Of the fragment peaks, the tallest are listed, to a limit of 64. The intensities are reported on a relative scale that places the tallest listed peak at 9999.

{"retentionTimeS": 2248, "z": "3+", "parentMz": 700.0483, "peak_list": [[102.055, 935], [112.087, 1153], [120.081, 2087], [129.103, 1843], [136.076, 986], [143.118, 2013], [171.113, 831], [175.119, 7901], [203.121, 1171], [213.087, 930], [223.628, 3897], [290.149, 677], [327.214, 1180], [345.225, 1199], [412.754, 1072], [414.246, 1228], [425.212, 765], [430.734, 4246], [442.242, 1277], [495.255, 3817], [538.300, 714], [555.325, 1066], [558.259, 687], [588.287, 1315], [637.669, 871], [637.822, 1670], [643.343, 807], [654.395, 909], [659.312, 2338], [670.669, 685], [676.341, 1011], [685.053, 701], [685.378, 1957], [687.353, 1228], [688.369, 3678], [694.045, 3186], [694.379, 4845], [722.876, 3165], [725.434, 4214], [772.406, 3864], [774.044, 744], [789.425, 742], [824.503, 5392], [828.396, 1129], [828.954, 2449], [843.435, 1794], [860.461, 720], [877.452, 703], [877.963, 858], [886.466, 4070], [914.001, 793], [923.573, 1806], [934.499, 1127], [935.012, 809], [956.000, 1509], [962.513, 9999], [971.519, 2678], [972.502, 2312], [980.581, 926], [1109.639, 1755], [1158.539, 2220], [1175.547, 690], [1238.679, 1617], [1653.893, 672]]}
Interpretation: GLRDLVAVVGEEALTERDR, probability 99%
PTMs: none | Chemical formula: C88H152N28O31 | Theoretical neutral mass: 2097.1178 Da | Explained intensity: 77% | Source protein: A-type ATP synthase subunit B (atpB, Q6LYE6) | Residues: 386-404 | Organism: Methanococcus maripaludis | Measured neutral mass: 2097.123 Da | Residues the ladder does not order: G1-L2, G10-E11, T15-E16
Fragment ions:
* 102.055 = immonium E
* 112.087 = immonium R-NH3
* 143.118 = a2
* 171.113 = b2
* 175.119 = y1
* 223.628 = y3++
* 290.149 = y2
* 327.214 = b3
* 412.754 = b8++
* 414.246 = a4
* 425.212 = b4-NH3
* 430.734 = y7++
* 442.242 = b4
* 495.255 = y8++
* 538.300 = b5-NH3
* 555.325 = b5
* 558.259 = y4-NH3
* 588.287 = y10++
* 637.822 = y11++
* 643.343 = y17+++
* 654.395 = b6
* 659.312 = y5-NH3
* 676.341 = y5
* 687.353 = y12++
* 694.045 = prec-H2O+++
* 694.379 = prec-NH3+++
* 722.876 = y13++
* 725.434 = b7
* 772.406 = y14++
* 789.425 = y6
* 824.503 = b8
* 828.954 = y15++
* 843.435 = y7-NH3
* 860.461 = y7
* 877.452 = y16-H2O++
* 886.466 = y16++
* 923.573 = b9
* 956.000 = y17-NH3++
* 962.513 = b18++
* 1109.639 = b11
* 1158.539 = y10-NH3
* 1238.679 = b12

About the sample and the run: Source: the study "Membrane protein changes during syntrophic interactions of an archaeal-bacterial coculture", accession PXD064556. Species in the dataset: Nitratidesulfovibrio vulgaris str. Hildenborough and Methanococcus maripaludis S2. Sample conditions: treatment: monoculture; material: whole cells; medium: CCMA medium, anaerobic, 37 °C; time: stationary phase. The proteins were cleaved with trypsin. Acquisition details: instrument Orbitrap Exploris 480, fragmentation HCD.